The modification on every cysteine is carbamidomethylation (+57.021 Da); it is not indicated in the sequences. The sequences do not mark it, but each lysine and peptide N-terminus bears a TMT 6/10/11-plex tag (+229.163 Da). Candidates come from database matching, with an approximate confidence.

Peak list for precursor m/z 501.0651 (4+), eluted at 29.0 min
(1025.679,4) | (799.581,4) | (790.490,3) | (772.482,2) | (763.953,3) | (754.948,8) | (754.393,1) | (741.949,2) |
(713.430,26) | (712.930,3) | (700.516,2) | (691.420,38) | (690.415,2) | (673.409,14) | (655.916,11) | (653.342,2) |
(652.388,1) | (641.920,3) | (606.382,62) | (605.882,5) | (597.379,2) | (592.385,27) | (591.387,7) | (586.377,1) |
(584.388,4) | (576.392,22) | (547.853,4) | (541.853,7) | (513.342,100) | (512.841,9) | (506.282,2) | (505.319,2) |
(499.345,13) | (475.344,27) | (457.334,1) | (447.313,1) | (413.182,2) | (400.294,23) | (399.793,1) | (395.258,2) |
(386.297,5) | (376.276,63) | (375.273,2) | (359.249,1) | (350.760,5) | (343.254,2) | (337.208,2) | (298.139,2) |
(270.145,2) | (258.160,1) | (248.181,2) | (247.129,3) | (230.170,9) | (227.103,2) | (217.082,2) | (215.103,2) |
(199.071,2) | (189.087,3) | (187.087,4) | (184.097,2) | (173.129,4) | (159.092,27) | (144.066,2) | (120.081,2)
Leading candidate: LKVPEWVDTVK
P(correct): 0.99
Formula: C86[13C]12H160N17[15N]3O23; Calculated monoisotopic mass: 2000.2279 Da; Precursor mass error: +1.7 ppm; Backbone bonds with an ion: 9 of 10; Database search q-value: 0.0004; From protein: Small ribosomal subunit protein eS19 (RPS19, P39019); Location: 28-38; Species: Homo sapiens; Precursor neutral mass: 2000.231 Da
Peak assignments: 376.276: y1, 475.344: y2, 576.392: y3, 691.420: y4, 790.490: y5, 343.254: b1, 700.516: b2, 350.760: b2(2+), 799.581: b3, 400.294: b3(2+), 1025.679: b5, 513.342: b5(2+), 606.382: b6(2+), 655.916: b7(2+), 713.430: b8(2+), 763.953: b9(2+), 359.249: y1-NH3, 457.334: y2-H2O, 673.409: y4-H2O, 337.208: y4-H2O(2+), 772.482: y5-H2O, 597.379: b6-H2O(2+), 754.948: b9-H2O(2+), 189.087: int(DT-CO), 199.071: int(DT-H2O), 215.103: int(VD), 217.082: int(DT), 227.103: int(PE), 413.182: int(PEW), 159.092: imm W, 230.170: intact tag

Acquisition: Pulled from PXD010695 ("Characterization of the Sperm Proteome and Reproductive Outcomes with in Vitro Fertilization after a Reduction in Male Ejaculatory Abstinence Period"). The sample under study is from Homo sapiens. Recorded for this sample: material: sperm from semen; clinical group: normal. Cleaved with trypsin. These are HCD spectra acquired on Orbitrap Fusion.